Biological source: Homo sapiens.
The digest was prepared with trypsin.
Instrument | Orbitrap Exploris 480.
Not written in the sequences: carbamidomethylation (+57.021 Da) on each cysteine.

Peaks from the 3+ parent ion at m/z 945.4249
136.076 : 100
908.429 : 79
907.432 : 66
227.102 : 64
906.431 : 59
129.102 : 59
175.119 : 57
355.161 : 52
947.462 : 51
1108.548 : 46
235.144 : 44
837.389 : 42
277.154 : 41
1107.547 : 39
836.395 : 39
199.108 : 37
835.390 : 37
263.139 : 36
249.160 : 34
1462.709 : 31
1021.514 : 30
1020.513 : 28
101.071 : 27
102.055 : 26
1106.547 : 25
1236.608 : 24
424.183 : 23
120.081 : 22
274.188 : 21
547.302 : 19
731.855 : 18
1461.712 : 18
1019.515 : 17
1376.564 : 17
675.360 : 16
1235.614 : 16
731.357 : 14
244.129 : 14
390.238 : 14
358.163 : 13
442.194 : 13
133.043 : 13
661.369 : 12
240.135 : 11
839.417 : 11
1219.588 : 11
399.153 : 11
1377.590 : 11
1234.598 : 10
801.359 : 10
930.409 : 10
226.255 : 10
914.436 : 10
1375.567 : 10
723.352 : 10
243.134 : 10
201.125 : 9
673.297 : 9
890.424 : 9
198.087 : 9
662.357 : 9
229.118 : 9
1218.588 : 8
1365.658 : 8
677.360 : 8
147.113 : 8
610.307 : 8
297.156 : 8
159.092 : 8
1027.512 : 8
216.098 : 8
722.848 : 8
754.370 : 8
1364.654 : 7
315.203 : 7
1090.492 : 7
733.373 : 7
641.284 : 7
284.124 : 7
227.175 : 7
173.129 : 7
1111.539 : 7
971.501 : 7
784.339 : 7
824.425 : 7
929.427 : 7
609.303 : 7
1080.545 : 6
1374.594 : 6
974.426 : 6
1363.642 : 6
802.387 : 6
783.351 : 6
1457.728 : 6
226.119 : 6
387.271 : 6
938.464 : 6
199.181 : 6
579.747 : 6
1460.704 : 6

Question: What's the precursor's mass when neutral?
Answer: That works out to 2833.253 Da: (m/z − 1.00728) × 3.

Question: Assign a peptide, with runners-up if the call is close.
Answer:
1) YLLFCM(ox)ENSAEPEQSLACQCLVR (99%)

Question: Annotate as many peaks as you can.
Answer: [(175.119, "y1"), (274.188, "y2"), (387.271, "y3"), (547.302, "y4"), (675.360, "y5"), (835.390, "y6"), (906.431, "y7"), (1019.515, "y8"), (1106.547, "y9"), (1234.598, "y10"), (1363.642, "y11"), (1460.704, "y12"), (277.154, "b2"), (390.238, "b3"), (249.160, "a2"), (355.161, "internal-PEQ"), (442.194, "internal-PEQS"), (101.071, "imm. Q"), (102.055, "imm. E"), (120.081, "imm. F"), (133.043, "imm. C(cam)"), (136.076, "imm. Y"), (836.395, "y6 isotope"), (907.432, "y7 isotope"), (1364.654, "y11 isotope"), (1365.658, "y11 2nd isotope")]

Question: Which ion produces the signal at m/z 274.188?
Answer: The peak at m/z 274.188 is the ion y2, which here means the last 2 residues (VR), charge 1+.

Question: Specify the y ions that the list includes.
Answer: y1, y2, y3, y4, y5, y6, y7, y8, y9, y10, y11 and y12.

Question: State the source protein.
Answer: Beta-lactoglobulin (LGB, P02754, Bos taurus), residues 118 to 140.

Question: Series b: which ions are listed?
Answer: b2 and b3.